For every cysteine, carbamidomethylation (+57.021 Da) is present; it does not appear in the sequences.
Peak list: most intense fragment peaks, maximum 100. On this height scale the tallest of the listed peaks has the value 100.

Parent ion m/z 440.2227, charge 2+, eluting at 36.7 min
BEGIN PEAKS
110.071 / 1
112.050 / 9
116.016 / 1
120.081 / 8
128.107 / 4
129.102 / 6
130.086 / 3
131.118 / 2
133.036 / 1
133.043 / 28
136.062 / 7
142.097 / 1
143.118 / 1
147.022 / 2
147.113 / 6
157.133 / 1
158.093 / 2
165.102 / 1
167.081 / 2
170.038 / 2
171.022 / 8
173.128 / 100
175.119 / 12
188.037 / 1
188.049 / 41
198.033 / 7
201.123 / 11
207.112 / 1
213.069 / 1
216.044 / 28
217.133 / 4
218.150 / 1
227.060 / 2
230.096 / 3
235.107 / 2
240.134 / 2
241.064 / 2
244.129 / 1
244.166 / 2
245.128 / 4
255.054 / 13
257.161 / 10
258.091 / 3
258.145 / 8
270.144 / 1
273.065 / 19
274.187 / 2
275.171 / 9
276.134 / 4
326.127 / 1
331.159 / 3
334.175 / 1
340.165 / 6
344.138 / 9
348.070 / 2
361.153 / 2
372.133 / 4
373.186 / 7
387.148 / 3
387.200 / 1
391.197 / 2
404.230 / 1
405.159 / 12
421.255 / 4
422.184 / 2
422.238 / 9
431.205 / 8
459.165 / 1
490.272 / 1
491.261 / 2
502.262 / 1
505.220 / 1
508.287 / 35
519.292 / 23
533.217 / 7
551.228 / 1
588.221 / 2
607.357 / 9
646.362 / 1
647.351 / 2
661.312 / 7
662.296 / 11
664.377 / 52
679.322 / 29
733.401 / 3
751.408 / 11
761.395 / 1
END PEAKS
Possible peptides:
  SICPFQK, probability 0.98
Modified residues: only the fixed ones
Molecular formula: C39H62N10O11S
Theoretical neutral mass: 878.4320 Da
Precursor mass error: -1.3 ppm
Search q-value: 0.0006
Precursor neutral mass: 878.431 Da
Explained peaks:
  173.128 a2
  679.322 y5
  133.043 immonium C(cam)
  519.292 y4
  405.159 int(CPF)
  201.123 b2
  662.296 y5-NH3
  257.161 y2-H2O
  275.171 y2
  422.238 y3
  258.145 y2-NH3
  120.081 immonium F
  373.186 int(PFQ)
  533.217 int(CPFQ)
  129.102 y1-H2O
  340.165 y5^2
  147.113 y1
  130.086 y1-NH3
  361.153 b3
  404.230 y3-H2O
  502.262 y4-NH3

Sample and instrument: Experimental condition: organism: Brassica napus; material: rapeseed protein isolate; extract: alkaline extraction, acid precipitation, soluble at pH 7.2, ultrafiltration 3 kDa. Enzyme used for proteolysis: trypsin. Instrument: Orbitrap Exploris 480, HCD.